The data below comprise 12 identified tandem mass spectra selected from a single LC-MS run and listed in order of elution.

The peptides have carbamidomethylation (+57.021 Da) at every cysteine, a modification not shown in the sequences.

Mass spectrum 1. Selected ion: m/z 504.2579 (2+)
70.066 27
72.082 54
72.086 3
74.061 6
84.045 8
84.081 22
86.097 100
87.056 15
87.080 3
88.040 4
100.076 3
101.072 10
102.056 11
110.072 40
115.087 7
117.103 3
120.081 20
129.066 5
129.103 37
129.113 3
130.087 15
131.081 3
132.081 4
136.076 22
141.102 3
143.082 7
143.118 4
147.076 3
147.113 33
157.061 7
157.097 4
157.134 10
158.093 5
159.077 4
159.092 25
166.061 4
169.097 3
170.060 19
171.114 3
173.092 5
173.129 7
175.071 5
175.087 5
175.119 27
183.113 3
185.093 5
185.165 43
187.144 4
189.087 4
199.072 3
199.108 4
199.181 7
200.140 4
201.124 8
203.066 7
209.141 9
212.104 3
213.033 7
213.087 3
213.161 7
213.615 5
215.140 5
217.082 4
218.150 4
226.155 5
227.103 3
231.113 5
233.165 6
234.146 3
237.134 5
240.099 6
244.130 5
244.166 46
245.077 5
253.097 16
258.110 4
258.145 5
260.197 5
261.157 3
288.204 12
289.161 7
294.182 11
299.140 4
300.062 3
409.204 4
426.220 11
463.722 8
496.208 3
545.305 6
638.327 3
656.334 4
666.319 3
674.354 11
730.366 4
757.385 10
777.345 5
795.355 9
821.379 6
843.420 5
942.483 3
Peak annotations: y1 at 147.113, y2 at 294.182, y3 at 409.204, y5 at 666.319, y6 at 795.355, b2 at 213.161, y1-18 at 129.103, y1-17 at 130.087, y6-18 at 777.345, a2 at 185.165, imm V at 72.082, imm E-18 at 84.045, imm K-17 at 84.081, imm L/I at 86.097, imm D at 88.040, imm Q at 101.072, imm E at 102.056, imm F at 120.081
Proposed peptide: VIEQEDFK, firm

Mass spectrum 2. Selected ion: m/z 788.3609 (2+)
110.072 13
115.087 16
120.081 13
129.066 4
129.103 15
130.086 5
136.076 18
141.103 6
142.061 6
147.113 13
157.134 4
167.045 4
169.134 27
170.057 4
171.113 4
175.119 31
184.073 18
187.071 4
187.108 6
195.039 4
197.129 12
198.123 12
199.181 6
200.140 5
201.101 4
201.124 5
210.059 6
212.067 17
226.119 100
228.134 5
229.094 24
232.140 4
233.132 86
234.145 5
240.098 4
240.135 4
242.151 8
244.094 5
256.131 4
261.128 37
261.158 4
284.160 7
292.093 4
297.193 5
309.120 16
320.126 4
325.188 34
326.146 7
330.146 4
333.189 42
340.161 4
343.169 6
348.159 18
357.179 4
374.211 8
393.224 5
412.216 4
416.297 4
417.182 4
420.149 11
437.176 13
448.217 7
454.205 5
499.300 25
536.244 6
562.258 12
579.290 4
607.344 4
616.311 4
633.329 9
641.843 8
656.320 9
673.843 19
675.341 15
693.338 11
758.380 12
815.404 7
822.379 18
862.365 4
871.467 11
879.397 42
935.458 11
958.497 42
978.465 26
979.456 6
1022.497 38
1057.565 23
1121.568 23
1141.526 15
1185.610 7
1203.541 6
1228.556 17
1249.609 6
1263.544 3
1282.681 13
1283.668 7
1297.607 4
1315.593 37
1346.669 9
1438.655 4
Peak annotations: y1 at 175.119, y3 at 393.224, y5 at 579.290, y6 at 693.338, y7 at 822.379, y8 at 879.397, y9 at 978.465, y10 at 1141.526, y11 at 1228.556, y12 at 1315.593, b2 at 261.128, b3 at 348.159, y5-17 at 562.258, y8-17 at 862.365, b2-64 at 197.129, b3-64 at 284.160, b3-18 at 330.146, b4-18 at 417.182, b6-64 at 633.329, a2 at 233.132, imm F at 120.081, imm Y at 136.076
Proposed peptide: M(+15.99)ISSYVGENGEFAR, firm
Likely co-fragmented peptide: NNPQVSLM(+15.99)LNDGTR, 2+, precursor 787.88. Ions: b2 at 229.094, b3 at 326.146, y3 at 333.189, y4 at 448.217, b4 at 454.205, y6 at 675.341, y8 at 935.458, y9 at 1022.497, y10 at 1121.568, y12 at 1346.669

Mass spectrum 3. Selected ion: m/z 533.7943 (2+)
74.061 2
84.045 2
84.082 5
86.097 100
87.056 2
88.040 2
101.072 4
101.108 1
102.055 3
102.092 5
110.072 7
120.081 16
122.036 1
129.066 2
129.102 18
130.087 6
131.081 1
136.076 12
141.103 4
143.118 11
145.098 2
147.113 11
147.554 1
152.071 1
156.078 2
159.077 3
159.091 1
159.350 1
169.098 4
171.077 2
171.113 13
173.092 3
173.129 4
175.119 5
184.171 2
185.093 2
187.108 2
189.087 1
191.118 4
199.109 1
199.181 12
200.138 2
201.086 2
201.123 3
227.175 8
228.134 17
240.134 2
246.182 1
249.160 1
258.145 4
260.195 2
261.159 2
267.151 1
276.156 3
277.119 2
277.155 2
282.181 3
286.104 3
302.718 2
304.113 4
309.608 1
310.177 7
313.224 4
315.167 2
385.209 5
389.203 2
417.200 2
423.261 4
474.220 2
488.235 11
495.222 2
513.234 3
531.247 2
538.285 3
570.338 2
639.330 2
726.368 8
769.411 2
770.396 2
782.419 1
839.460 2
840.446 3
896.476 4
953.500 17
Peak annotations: y1 at 147.113, y2 at 310.177, y3 at 423.261, y4 at 538.285, y5 at 639.330, y6 at 726.368, y7 at 839.460, y8 at 896.476, y9 at 953.500, b2 at 171.113, b3 at 228.134, y1-18 at 129.102, y1-17 at 130.087, a2 at 143.118, a3 at 200.138, internal ST-18 at 171.077, internal LS-28 at 173.129, internal ST at 189.087, internal LS at 201.123, internal GLS-18 at 240.134, internal LY-28 at 249.160, internal GLS at 258.145, internal LY at 277.155, internal STD-18 at 286.104, internal STD at 304.113, internal GGLS at 315.167, internal LSTD at 417.200, imm T at 74.061, imm K-17 at 84.082, imm L/I at 86.097, imm D at 88.040, imm K at 101.108, imm Y at 136.076
Proposed peptide: IGGLSTDLYK, firm

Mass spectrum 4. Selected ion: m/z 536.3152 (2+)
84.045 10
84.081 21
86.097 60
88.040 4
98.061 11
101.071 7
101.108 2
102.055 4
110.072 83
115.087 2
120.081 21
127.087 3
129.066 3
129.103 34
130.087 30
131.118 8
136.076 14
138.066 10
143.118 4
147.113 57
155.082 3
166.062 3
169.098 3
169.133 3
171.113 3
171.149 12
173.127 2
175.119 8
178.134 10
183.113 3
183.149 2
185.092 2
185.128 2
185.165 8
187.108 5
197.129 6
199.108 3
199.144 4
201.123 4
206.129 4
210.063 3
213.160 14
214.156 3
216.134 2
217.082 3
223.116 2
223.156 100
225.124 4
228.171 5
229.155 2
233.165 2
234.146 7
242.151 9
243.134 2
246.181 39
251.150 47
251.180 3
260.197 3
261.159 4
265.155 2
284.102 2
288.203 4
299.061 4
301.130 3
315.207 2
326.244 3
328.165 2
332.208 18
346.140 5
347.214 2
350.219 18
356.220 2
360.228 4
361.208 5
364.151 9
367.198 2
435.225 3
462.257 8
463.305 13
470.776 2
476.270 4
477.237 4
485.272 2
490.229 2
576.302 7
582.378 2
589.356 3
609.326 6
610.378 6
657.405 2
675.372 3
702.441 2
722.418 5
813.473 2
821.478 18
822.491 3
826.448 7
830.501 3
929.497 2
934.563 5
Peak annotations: y1 at 147.113, y2 at 246.181, y3 at 361.208, y4 at 462.257, y5 at 609.326, y7 at 821.478, y8 at 934.563, b2 at 251.150, b3 at 350.219, b4 at 463.305, b5 at 610.378, b7 at 826.448, y1-18 at 129.103, y1-17 at 130.087, y2-18 at 228.171, y2-17 at 229.155, y4-17^2 at 223.116, b3-18 at 332.208, a2 at 223.156, a5 at 582.378, internal IV-28 at 185.165, internal IV at 213.160, internal TD at 217.082, internal LF-28 at 233.165, internal LF at 261.159, internal IVL at 326.244, internal FTD-18 at 346.140, internal VLF at 360.228, internal FTD at 364.151, internal LFTD at 477.237, imm K-17 at 84.081, imm L/I at 86.097, imm D at 88.040, imm K at 101.108, imm H at 110.072, imm F at 120.081
Proposed peptide: HIVLFTDVK, firm

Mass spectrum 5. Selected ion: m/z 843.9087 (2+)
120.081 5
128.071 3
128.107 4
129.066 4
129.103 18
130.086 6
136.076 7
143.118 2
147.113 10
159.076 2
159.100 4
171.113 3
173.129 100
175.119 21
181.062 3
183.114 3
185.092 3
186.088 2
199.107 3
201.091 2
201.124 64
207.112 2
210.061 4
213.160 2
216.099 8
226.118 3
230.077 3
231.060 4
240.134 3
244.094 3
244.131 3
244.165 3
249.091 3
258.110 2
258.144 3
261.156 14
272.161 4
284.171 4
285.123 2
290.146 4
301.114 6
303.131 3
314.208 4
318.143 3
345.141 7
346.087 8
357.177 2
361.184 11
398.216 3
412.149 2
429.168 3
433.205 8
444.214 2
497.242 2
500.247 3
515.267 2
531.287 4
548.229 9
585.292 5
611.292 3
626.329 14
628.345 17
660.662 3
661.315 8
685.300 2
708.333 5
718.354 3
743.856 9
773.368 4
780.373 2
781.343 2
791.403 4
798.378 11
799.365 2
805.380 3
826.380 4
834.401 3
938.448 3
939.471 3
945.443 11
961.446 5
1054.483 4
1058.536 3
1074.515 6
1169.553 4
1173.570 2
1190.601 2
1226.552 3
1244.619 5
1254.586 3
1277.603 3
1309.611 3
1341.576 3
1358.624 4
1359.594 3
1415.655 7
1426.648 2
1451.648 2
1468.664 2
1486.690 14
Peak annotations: y1 at 147.113, y2 at 261.156, y4 at 433.205, y5 at 548.229, y6 at 661.315, y7 at 798.378, y8 at 945.443, y9 at 1058.536, y12 at 1358.624, y13 at 1415.655, y13^2 at 708.333, y14 at 1486.690, y14^2 at 743.856, b2 at 201.124, b3 at 272.161, b14 at 1426.648, y1-18 at 129.103, y1-17 at 130.086, y2-17 at 244.131, y7-18 at 780.373, y7-17 at 781.343, y10-17 at 1169.553, b2-18 at 183.114, a2 at 173.129, a3 at 244.165, internal AG at 129.066, internal VA-28 at 143.118, internal VA at 171.113, internal AGG at 186.088, internal DQ-28 at 216.099, internal DN at 230.077, internal DQ at 244.094, internal GDQ at 301.114, internal DQI at 357.177, imm F at 120.081
Proposed peptide: TVAGGDQIFHLDGDNK, firm

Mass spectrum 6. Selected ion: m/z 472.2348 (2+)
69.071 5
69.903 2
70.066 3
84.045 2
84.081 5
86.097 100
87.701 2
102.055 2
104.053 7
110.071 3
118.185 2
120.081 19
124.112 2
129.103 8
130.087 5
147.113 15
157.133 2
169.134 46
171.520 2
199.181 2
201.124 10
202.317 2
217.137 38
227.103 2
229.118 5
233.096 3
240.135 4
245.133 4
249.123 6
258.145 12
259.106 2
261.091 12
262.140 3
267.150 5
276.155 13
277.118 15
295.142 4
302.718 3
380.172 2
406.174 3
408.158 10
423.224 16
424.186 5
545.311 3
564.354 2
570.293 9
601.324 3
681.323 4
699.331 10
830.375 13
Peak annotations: y1 at 147.113, y2 at 276.155, y3 at 423.224, y4 at 570.293, y5 at 699.331, y6 at 830.375, b2 at 245.133, y1-18 at 129.103, y1-17 at 130.087, y2-18 at 258.145, y5-18 at 681.323, a2 at 217.137, internal ME-28 at 233.096, internal EF-28 at 249.123, internal EF-18 at 259.106, internal ME at 261.091, internal FF-28 at 267.150, internal EF at 277.118, internal FF at 295.142, internal EFF-18 at 406.174, internal MEF at 408.158, internal EFF at 424.186, imm E-18 at 84.045, imm K-17 at 84.081, imm L/I at 86.097, imm E at 102.055, imm M at 104.053, imm F at 120.081
Proposed peptide: IMEFFEK, firm

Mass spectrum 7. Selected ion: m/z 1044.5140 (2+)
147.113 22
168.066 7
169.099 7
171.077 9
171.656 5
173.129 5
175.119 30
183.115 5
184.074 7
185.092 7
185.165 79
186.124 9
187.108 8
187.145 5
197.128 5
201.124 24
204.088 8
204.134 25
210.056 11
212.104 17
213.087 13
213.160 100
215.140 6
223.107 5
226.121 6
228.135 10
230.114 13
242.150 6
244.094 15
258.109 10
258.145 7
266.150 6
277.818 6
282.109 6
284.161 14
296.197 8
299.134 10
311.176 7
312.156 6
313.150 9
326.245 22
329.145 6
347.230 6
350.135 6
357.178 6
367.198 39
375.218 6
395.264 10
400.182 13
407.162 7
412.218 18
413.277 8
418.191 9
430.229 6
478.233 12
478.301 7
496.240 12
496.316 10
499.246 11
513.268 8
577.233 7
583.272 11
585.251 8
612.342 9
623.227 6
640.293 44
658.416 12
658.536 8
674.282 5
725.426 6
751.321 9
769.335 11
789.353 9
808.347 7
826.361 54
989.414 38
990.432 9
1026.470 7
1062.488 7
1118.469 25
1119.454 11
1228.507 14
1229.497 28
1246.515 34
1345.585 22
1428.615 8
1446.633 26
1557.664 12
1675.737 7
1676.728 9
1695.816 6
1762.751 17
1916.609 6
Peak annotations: y1 at 147.113, y2 at 204.134, y3 at 367.198, y4 at 496.240, y5 at 583.272, y6 at 640.293, y7 at 769.335, y8 at 826.361, y9 at 989.414, y10 at 1118.469, y11 at 1246.515, y12 at 1345.585, y13 at 1446.633, y15 at 1675.737, y16 at 1762.751, b2 at 213.160, b3 at 326.245, b4 at 413.277, y2-18 at 186.124, y2-17 at 187.108, y4-18 at 478.233, y7-18 at 751.321, y8-18 at 808.347, y11-18 at 1228.507, y11-17 at 1229.497, y13-18 at 1428.615, y14-17 at 1557.664, b4-18 at 395.264, b5-18 at 496.316, b7-18 at 725.426, a2 at 185.165, internal LS-28 at 173.129, internal LS-18 at 183.115, internal LS at 201.124, internal TQ-18 at 212.104, internal VQ at 228.135, internal TQ at 230.114, internal GEG at 244.094, internal QE at 258.109, internal EYG at 350.135, internal VQE at 357.178, internal STQT at 418.191, internal LSTQ at 430.229, y15 13C at 1676.728
Proposed peptide: VILSTQTVQEYGEGSEYGK, firm

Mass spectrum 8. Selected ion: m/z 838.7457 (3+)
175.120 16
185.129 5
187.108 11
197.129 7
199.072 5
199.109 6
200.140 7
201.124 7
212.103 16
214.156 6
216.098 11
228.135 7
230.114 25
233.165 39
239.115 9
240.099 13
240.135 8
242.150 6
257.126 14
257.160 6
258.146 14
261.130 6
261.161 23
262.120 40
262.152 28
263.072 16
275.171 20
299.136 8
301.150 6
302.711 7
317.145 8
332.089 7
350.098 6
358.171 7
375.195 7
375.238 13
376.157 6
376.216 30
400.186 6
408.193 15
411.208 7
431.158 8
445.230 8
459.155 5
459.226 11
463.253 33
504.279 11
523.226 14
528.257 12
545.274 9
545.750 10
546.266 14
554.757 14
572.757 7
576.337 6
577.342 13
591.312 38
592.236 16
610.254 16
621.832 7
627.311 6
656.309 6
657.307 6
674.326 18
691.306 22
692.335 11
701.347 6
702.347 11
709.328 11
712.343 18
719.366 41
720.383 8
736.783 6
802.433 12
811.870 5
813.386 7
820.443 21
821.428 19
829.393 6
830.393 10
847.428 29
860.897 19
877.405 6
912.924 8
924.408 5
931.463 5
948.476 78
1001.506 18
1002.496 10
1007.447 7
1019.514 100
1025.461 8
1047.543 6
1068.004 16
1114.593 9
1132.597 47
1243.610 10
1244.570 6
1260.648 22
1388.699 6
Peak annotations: y1 at 175.120, y2 at 262.152, y3 at 375.238, y4 at 504.279, y5 at 591.312, y6 at 719.366, y7 at 847.428, y8 at 948.476, y9 at 1019.514, y10 at 1132.597, y11 at 1260.648, y12 at 1388.699, b2 at 261.161, b3 at 408.193, b4 at 523.226, b5 at 610.254, b6 at 709.328, b8 at 924.408, b9 at 1025.461, y6-18 at 701.347, y6-17 at 702.347, y7-17 at 830.393, y8-17 at 931.463, y9-18 at 1001.506, y9-17 at 1002.496, y10-18 at 1114.593, y11-17 at 1243.610, y11-18^2 at 621.832, b4-64 at 459.226, b5-18 at 592.236, b6-18 at 691.306, b9-18 at 1007.447, a2 at 233.165, internal LA at 185.129, internal SV at 187.108, internal IS at 201.124, internal QT-18 at 212.103, internal QL-28 at 214.156, internal SQ at 216.098, internal QT at 230.114, internal QL at 242.150, internal QQ at 257.126, internal M(+15.99)D at 263.072, internal SQT-18 at 299.136, internal ATQ at 301.150, internal SQT at 317.145, internal TQQ at 358.171, internal IM(+15.99)D at 376.157
Proposed peptide: FIM(+15.99)DSVSQTTQQLATQQSEISR, firm

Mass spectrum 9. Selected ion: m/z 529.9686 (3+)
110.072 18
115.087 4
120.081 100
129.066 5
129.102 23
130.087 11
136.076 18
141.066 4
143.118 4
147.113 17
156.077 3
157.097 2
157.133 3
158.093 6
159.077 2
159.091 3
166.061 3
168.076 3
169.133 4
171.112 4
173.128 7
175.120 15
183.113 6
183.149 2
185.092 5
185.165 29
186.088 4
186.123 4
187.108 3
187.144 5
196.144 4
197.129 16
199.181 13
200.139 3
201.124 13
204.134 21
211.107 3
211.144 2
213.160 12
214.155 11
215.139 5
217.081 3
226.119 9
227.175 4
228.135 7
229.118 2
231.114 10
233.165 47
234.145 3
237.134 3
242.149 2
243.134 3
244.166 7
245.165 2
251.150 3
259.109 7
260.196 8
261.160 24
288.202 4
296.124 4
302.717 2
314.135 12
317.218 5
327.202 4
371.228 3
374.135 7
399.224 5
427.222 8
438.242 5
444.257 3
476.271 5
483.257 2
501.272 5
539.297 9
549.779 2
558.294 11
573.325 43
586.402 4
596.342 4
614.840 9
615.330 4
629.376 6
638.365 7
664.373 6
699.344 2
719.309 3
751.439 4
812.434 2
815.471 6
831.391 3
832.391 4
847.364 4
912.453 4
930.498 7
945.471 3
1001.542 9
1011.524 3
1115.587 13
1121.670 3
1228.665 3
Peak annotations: y1 at 147.113, y2 at 204.134, y3 at 317.218, y5 at 586.402, y7 at 815.471, y8 at 930.498, y9 at 1001.542, y9^2 at 501.272, y10 at 1115.587, y10^2 at 558.294, y11 at 1228.665, y11^2 at 614.840, y12^2 at 664.373, b2 at 261.160, y1-18 at 129.102, y1-17 at 130.087, y2-18 at 186.123, y2-17 at 187.108, y10-17^2 at 549.779, a2 at 233.165, internal VLN at 327.202, imm F at 120.081
Proposed peptide: FLVLNADNDRIIGK, firm

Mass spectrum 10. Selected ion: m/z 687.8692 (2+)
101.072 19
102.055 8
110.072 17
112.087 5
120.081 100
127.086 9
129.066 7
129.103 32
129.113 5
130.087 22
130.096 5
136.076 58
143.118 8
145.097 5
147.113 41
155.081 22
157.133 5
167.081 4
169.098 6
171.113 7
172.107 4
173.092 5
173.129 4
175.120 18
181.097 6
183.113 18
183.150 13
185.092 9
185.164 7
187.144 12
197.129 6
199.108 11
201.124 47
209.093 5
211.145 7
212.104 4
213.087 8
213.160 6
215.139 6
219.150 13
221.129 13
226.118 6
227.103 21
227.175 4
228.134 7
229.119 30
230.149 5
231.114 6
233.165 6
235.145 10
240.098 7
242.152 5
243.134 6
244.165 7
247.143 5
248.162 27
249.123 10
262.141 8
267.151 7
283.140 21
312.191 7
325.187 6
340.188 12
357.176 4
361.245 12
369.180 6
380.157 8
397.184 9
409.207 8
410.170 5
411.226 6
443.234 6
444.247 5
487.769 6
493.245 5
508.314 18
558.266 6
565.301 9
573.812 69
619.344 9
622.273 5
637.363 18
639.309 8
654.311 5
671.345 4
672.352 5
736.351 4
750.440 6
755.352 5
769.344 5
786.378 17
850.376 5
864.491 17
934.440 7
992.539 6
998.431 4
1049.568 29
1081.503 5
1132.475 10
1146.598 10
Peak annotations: y1 at 147.113, y2 at 248.162, y3 at 361.245, y4 at 508.314, y5 at 637.363, y6 at 750.440, y7 at 864.491, y8 at 992.539, y9 at 1049.568, y10^2 at 573.812, b2 at 229.119, y1-18 at 129.103, y1-17 at 130.087, y2-18 at 230.149, y5-18 at 619.344, y8-18^2 at 487.769, y10-17^2 at 565.301, b5-18 at 493.245, a2 at 201.124, internal PG-28 at 127.086, internal PG at 155.081, internal DP-28 at 185.092, internal LT-28 at 187.144, internal LT-18 at 197.129, internal DP at 213.087, internal LT at 215.139, internal NI at 228.134, internal IE at 243.134, internal PGQ at 283.140, internal NIE at 357.176, internal PGQN at 397.184, internal PGQNIE at 639.309, imm Q at 101.072, imm E at 102.055, imm F at 120.081
Proposed peptide: LDPGQNIEFLTK, firm

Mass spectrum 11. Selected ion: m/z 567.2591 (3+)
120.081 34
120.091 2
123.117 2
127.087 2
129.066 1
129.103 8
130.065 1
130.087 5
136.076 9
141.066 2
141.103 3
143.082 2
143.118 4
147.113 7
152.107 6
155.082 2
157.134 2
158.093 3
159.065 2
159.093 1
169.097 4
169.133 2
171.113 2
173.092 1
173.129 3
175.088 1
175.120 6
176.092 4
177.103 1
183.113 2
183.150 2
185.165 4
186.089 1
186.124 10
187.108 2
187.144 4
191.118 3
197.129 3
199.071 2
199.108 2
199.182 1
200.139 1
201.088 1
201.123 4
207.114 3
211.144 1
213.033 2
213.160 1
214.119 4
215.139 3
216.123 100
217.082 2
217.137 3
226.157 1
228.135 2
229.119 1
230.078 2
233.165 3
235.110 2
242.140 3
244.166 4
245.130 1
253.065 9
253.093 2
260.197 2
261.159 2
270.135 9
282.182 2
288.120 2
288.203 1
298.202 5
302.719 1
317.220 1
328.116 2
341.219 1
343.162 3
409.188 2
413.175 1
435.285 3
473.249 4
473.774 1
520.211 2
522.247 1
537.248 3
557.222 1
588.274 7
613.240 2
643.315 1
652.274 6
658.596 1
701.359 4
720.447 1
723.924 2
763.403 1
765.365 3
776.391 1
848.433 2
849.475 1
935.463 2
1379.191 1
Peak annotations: y1 at 175.120, y3 at 409.188, y4 at 537.248, y5 at 652.274, y6 at 765.365, b2 at 214.119, b3 at 343.162, y1-17 at 158.093, y4-64 at 473.249, y5-64 at 588.274, y6-64 at 701.359, y7-64 at 848.433, y8-64 at 935.463, a2 at 186.124, imm F at 120.081
Proposed peptide: NVESEAASFLDQM(+15.99)SR, firm

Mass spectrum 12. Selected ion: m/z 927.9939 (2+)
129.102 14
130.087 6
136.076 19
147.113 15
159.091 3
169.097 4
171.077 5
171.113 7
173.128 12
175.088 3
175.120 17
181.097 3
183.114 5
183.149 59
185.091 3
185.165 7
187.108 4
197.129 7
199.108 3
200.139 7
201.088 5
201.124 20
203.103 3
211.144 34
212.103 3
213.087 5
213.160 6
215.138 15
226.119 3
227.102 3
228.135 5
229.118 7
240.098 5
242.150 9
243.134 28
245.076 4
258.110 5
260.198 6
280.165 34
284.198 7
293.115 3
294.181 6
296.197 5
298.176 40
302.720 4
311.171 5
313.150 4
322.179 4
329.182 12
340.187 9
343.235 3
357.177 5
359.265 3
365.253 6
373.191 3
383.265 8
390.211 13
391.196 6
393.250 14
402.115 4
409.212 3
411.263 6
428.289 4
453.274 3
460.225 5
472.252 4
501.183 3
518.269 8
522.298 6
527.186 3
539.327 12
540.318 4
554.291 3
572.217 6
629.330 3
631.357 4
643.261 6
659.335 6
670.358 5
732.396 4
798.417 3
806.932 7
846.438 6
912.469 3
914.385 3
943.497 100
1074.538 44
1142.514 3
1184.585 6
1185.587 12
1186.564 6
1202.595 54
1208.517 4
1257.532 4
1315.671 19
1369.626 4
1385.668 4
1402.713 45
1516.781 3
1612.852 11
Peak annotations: y1 at 175.120, y3 at 390.211, y4 at 518.269, y5 at 631.357, y6 at 732.396, y7 at 846.438, y8 at 943.497, y8^2 at 472.252, y9 at 1074.538, y10 at 1202.595, y11 at 1315.671, y12 at 1402.713, y14 at 1612.852, y14^2 at 806.932, b2 at 243.134, b3 at 340.187, b4 at 453.274, y10-18 at 1184.585, y10-17 at 1185.587, y12-17 at 1385.668, y14-17^2 at 798.417, b3-18 at 322.179, b5-18 at 522.298, a2 at 215.138, internal IS-28 at 173.128, internal IS-18 at 183.114, internal PI-28 at 183.149, internal EP-28 at 199.108, internal IS at 201.124, internal PI at 211.144, internal PN at 212.103, internal EP at 227.102, internal IQ at 242.150, internal PIS-18 at 280.165, internal PIS at 298.176, internal SIQ-18 at 311.171, internal PNT at 313.150, internal SIQ at 329.182, internal IQM at 373.191, internal PISI at 411.263, internal SIQM at 460.225, internal PNTLQ at 554.291, internal PISIQM at 670.358
Proposed peptide: IEPISIQMPNTLQSQR, firm

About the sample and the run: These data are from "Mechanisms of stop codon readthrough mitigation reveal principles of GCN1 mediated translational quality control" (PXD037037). The study's record names Caenorhabditis elegans and Homo sapiens. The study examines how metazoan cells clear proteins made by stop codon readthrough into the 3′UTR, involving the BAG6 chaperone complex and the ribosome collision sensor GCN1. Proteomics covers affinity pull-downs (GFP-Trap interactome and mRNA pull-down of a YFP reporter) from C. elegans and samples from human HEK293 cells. The digestion used trypsin. Fragmentation was carried out by HCD, with Q Exactive HF as the instrument.